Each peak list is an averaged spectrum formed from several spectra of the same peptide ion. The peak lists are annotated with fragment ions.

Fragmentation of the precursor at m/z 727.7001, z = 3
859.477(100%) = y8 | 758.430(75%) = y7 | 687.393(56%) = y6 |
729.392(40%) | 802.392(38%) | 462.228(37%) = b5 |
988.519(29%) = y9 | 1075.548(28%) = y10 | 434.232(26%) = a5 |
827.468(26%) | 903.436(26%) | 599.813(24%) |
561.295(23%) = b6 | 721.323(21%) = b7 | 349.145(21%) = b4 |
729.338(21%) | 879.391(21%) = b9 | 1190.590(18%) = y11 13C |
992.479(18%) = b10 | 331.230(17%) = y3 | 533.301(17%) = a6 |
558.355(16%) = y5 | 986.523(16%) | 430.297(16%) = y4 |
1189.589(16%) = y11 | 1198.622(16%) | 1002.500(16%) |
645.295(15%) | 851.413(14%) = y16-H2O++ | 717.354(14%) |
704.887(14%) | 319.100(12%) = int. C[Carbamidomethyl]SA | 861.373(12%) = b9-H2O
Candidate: GAYGIVC[Carbamidomethyl]SALNSETAEQVAIK (confidence 99%)
Modifications: carbamidomethylation on C7
Chemical formula: C93H153N25O33S
Calculated mass: 2180.0783 Da
Intensity explained: 69%
Backbone bonds with an ion: 14 of 20

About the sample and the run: The sample was taken from Zea mays. Fragmentation by CID.